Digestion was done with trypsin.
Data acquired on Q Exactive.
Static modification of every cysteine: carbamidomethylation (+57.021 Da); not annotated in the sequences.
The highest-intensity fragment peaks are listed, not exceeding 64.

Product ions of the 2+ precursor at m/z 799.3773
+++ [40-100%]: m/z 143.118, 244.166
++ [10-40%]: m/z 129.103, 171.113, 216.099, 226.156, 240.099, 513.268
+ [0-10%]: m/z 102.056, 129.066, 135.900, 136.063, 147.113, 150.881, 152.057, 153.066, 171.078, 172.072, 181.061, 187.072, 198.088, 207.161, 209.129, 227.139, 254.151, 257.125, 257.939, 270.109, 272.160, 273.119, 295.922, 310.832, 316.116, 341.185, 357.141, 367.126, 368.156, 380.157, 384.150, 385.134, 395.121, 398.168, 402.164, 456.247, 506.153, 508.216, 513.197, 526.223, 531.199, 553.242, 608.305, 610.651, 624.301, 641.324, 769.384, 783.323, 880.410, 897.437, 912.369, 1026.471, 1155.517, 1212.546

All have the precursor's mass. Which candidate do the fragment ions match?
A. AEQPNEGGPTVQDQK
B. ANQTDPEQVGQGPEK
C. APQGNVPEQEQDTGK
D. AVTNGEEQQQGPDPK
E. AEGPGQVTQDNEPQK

Option D: AVTNGEEQQQGPDPK. Matched b and y ions: 2 for A, 1 for B, 1 for C, 12 for D and 1 for E.

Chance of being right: 99%
Matched peaks:
244.166	y2
143.118	a2
171.113	b2
513.268	y5
226.156	y2-H2O
129.103	y1-H2O
216.099	int(TN)
147.113	y1
1026.471	y9
398.168	int(QGPD)
273.119	int(TNG)
897.437	y8
257.125	int(QQ)
270.109	int(GPD)
1212.546	y11
272.160	b3
1155.517	y10
641.324	y6
172.072	int(NG)
769.384	y7
456.247	y4
316.116	int(GEE)
227.139	y2-NH3
102.056	imm. E
880.410	y8-NH3
187.072	int(GE)
402.164	int(TNGE)
198.088	int(TN-H2O)
341.185	y3-H2O
624.301	y6-NH3
254.151	b3-H2O